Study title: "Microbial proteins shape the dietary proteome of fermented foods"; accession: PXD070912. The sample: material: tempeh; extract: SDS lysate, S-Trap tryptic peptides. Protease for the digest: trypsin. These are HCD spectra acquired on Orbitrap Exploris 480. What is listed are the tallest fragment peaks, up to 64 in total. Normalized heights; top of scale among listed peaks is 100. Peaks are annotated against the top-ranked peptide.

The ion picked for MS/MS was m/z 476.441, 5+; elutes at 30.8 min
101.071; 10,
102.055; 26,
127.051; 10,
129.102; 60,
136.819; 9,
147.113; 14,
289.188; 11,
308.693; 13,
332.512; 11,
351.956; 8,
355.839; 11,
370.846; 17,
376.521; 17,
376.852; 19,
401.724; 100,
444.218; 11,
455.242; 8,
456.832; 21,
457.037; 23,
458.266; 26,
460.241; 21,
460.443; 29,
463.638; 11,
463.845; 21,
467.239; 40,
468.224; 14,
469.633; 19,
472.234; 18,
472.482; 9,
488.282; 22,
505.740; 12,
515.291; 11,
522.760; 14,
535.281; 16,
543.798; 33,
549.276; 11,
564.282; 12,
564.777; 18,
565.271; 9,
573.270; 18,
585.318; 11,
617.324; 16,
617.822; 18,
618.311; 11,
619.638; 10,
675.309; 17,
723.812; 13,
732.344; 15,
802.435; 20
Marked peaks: y1 at 147.11, y3 at 289.19, y5 at 488.28, y6^2 at 308.69, y8 at 802.44, y8^2 at 401.72, y9^2 at 458.27, y10^2 at 515.29, y11^2 at 543.80, y12^2 at 617.32, b4 at 444.22, b5 at 573.27, b9^2 at 522.76, b12^2 at 675.31, b13^2 at 732.34, y1-H2O at 129.10, y11-NH3^2 at 535.28, y12-CH4SO^2 at 585.32, b10-H2O^2 at 564.28, b10-NH3^2 at 564.78, b13-NH3^2 at 723.81, prec-CH4SO^5 at 463.64, imm Q at 101.07, imm E at 102.06, y12^2 M+1 at 617.82
Proposed sequence: GRTEEKTNQTM[+15.9949]GNIGEKAQAAK (firm, 99%)
Modifications: oxidation on M11
Molecular formula: C95H164N32O37S
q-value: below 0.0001
Observed mass: 2377.169 Da
Order not fixed by the main ion series: G1-E4, K6-Q9, G15-E16, A18-Q19